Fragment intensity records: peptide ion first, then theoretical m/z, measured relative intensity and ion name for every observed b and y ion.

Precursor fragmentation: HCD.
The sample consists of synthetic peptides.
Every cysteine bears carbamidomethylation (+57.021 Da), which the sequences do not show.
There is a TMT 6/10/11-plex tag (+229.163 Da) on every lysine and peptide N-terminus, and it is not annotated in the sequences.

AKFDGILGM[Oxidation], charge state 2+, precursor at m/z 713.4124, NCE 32
166.05: 120 <y(1)>
223.07: 140 <y(2)>
301.21: 30 <b(1)>
336.16: 80 <y(3)>
460.78: 999 <b(4)++>
489.29: 250 <b(5)++>
506.26: 20 <y(5)>
545.84: 809 <b(6)++>
602.38: 819 <b(7)++>
630.89: 430 <b(8)++>
658.47: 30 <b(2)>
805.53: 20 <b(3)>
920.56: 100 <b(4)>
977.58: 80 <b(5)>
1090.67: 140 <b(6)>
1203.75: 90 <b(7)>
1260.77: 30 <b(8)>

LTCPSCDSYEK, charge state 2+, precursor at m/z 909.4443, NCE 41
343.25: 999 <b(1)>
376.28: 759 <y(1)>
444.30: 679 <b(2)>
505.32: 360 <y(2)>
604.33: 410 <b(3)>
668.38: 200 <y(3)>
701.39: 20 <b(4)>
755.41: 470 <y(4)>
788.42: 60 <b(5)>
870.44: 110 <y(5)>
948.45: 30 <b(6)>
1030.47: 70 <y(6)>
1063.47: 190 <b(7)>
1117.50: 60 <y(7)>
1150.51: 50 <b(8)>
1214.56: 150 <y(8)>
1374.59: 30 <y(9)>
1475.63: 20 <y(10)>

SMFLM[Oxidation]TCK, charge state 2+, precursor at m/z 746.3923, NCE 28
317.20: 779 <b(1)>
376.28: 799 <y(1)>
448.24: 889 <b(2)>
536.31: 699 <y(2)>
595.31: 999 <b(3)>
637.35: 779 <y(3)>
708.40: 969 <b(4)>
784.39: 410 <y(4)>
855.43: 340 <b(5)>
897.47: 340 <y(5)>
1044.54: 290 <y(6)>
1116.51: 90 <b(7)>
1175.58: 180 <y(7)>